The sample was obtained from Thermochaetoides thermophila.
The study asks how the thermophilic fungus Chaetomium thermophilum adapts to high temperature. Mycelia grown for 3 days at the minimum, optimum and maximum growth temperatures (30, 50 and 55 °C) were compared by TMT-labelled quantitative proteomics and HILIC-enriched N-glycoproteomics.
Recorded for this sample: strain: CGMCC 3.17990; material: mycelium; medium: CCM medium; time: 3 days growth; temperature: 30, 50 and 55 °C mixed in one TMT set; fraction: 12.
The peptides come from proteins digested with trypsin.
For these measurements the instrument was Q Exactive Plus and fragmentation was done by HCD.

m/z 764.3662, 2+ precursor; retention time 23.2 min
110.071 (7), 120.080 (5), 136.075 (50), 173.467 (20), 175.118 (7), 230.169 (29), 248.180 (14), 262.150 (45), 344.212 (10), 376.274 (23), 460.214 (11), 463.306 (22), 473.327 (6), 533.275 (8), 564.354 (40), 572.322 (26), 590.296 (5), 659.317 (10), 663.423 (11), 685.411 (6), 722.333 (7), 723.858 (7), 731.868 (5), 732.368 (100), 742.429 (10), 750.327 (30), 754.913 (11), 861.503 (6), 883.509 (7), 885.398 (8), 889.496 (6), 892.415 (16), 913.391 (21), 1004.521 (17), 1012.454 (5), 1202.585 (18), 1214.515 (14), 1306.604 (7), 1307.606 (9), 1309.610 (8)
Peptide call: [TMT6plex]-NLDLGFDM[Oxidation]DSR
P(correct): 0.99
Modifications: a TMT 6/10/11-plex tag on the N-terminus and oxidation on M8
Precursor mass error: -3.9 ppm
Explained intensity: 47%
Backbone bonds with an ion: 8 of 10
Protein match: Putative ABC transporter protein (CTHT_0068740, G0SH54)
Organism: Chaetomium thermophilum
Annotation:
- 175.118: y1 +R
- 262.150: y2 +S
- 344.212: b1 +[TMT6plex]-N
- 572.322: b3 +LD
- 685.411: b4 +L
- 742.429: b5 +G
- 889.496: b6 +F
- 1004.521: b7 +D
- 460.214: y4-CH4SO
- 892.415: y8-CH4SO
- 1202.585: b9-CH4SO
- 861.503: a6
- 732.368: prec-CH4SO²⁺
- 120.080: Imm-F
- 230.169: whole tag